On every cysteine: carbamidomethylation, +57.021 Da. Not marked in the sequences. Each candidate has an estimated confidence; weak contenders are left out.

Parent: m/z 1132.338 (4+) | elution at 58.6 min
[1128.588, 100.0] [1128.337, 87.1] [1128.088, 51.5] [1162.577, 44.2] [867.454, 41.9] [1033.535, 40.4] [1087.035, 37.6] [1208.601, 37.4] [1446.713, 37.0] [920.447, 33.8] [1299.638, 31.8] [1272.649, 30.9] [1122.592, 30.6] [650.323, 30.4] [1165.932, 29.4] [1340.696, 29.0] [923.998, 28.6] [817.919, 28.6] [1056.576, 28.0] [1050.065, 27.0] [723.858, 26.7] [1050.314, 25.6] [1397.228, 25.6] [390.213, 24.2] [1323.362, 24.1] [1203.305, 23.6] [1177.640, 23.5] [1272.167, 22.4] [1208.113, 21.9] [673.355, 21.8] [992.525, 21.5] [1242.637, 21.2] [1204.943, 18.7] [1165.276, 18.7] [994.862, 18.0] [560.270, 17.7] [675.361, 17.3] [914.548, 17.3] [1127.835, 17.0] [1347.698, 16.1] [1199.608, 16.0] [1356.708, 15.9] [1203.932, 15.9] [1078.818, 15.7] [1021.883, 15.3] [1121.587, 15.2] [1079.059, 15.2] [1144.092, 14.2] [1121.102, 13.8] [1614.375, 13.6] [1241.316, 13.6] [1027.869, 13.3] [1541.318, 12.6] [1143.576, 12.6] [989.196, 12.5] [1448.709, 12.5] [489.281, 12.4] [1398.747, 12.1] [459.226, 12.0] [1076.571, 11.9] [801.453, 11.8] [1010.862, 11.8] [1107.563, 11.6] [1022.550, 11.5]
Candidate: SQDKTLKIYEGAYHVLHKELPEVTNSVFHEINMWVSQR
Posterior probability: 99%
Formula: C204H313N55O60S
Calculated monoisotopic mass: 4525.2853 Da
Bonds covered: 21 of 37
Organism: Homo sapiens
Stretches of unproven order: S1-K4, Y9-E10, G11-H14, P21-V27, N32-M33, S36-R38
Fragment assignments:
390.213  y3
459.226  b4
489.281  y4
560.270  b5
650.323  y10^2
673.355  b6
675.361  y5
723.858  y11^2
801.453  b7
817.919  b14^2
867.454  b15^2
914.548  b8
920.447  y7
923.998  b16^2
992.525  b17^2
1033.535  y8
1056.576  b18^2
1076.571  b28^3
1087.035  y18^2
1107.563  y28^3
1121.102  b19^2
1127.835  precursor-H2O^4
1128.088  precursor-NH3^4
1128.337  precursor-NH3^4 M+1
1128.588  precursor-NH3^4 M+2
1143.576  y19^2
1162.577  y9
1165.276  b30^3
1177.640  b20^2
1204.943  y30^3
1208.113  y20^2
1242.637  y31^3
1272.167  y21^2
1299.638  y10
1340.696  y22^2
1356.708  y34^3
1397.228  y23^2
1446.713  y11
1614.375  b28^2

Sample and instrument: Taxon: Homo sapiens. The peptides come from proteins digested with trypsin. The data were collected using HCD fragmentation.